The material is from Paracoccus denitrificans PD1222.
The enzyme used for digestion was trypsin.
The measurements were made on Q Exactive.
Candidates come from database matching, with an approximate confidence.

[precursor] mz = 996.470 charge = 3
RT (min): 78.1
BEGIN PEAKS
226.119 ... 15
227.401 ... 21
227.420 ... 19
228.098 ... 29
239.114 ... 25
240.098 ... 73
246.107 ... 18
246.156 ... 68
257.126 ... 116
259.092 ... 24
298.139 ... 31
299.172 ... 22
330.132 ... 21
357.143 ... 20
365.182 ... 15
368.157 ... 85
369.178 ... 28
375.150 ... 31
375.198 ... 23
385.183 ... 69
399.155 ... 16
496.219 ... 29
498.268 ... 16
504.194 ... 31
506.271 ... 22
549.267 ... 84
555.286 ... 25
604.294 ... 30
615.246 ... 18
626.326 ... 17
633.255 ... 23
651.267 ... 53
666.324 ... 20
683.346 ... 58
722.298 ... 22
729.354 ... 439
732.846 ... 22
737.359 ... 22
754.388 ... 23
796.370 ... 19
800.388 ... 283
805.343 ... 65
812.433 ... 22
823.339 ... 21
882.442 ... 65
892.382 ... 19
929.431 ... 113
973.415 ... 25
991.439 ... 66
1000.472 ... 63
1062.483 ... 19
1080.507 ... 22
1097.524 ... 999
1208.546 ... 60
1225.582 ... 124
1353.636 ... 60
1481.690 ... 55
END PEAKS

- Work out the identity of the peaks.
  y2 +AR (246.156) | y3 +E (375.198) | y6 +PQE (729.354) | y6++ (365.182) | y7 +A (800.388) | y8 +E (929.431) | y9 +A (1000.472) | y10 +P (1097.524) | y10++ (549.267) | y11 +Q (1225.582) | y12 +Q (1353.636) | y13 +Q (1481.690) | b3 +SSA (246.107) | b4 +E (375.150) | b5 +E (504.194) | b6 +F (651.267) | b7 +A (722.298) | b8 +T (823.339) | b12 (1208.546) | y10-NH3 (1080.507) | y11-H2O++ (604.294) | y13-NH3++ (732.846) | y14-H2O++ (796.370) | b3-H2O (228.098) | b4-H2O (357.143) | b6-H2O (633.255) | b8-H2O (805.343) | b10-H2O (991.439) | b11-H2O (1062.483) | int(QP) (226.119) | int(QQ) (257.126) | int(EE) (259.092) | int(PAE) (298.139) | int(VAQ) (299.172) | int(AEE) (330.132) | int(PAEA) (369.178) | int(QQQ) (385.183) | int(LQQQ) (498.268)

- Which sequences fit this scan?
  SSAEEFATSVAQGLQQQQPAEAPQEEAR (prob. 0.99)

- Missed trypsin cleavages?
  Count: 0.

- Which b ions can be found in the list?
  b3, b4, b5, b6, b7, b8 and b12.

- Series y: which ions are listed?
  y2, y3, y6, y7, y8, y9, y10, y11, y12 and y13.

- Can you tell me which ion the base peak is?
  At m/z 1097.524: y10, corresponding to the last 10 residues (PAEAPQEEAR), charge 1+.